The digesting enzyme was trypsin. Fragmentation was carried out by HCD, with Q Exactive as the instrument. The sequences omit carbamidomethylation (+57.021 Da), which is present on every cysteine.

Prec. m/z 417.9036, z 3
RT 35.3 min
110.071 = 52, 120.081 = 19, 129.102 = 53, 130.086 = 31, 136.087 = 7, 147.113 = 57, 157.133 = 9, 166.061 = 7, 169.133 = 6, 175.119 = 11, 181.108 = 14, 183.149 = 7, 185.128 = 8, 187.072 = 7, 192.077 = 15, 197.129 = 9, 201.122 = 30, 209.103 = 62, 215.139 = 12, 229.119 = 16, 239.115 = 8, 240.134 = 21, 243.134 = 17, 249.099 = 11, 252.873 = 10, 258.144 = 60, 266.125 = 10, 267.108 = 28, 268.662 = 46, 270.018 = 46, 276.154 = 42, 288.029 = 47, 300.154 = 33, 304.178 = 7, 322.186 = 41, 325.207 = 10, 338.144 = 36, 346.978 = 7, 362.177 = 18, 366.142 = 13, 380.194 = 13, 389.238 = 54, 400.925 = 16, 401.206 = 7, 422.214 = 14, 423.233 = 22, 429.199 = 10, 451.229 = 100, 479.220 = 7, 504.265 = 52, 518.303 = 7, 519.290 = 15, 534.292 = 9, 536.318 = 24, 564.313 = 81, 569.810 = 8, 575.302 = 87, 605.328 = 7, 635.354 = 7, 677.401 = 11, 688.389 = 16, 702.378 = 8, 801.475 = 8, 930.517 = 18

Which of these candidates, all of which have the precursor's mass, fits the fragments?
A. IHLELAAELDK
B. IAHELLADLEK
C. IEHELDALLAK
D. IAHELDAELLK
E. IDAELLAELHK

B (IAHELLADLEK). The counts of b and y ions that match are 5 for A, 15 for B, 4 for C, 10 for D and 5 for E.

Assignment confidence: very strong, 99%
Interpreted peaks:
110.071: imm H
129.102: y(1)-H2O
130.086: y(1)-NH3
147.113: y(1)
157.133: a(2)
181.108: internal AH-CO
185.128: b(2)
187.072: internal AD
201.122: internal DL-CO
209.103: internal AH
215.139: internal EL-CO
229.119: internal DL
239.115: internal HE-CO
243.134: internal EL
249.099: internal HE-H2O
258.144: y(2)-H2O
267.108: internal HE
276.154: y(2)
300.154: internal LAD
304.178: b(3)-H2O
322.186: b(3)
338.144: internal AHE
380.194: internal HEL
389.238: y(3)
423.233: b(8)-H2O++
429.199: internal ADLE
451.229: b(4)
504.265: y(4)
534.292: y(9)++
536.318: a(5)
564.313: b(5)
569.810: y(10)++
575.302: y(5)
677.401: b(6)
688.389: y(6)
801.475: y(7)
930.517: y(8)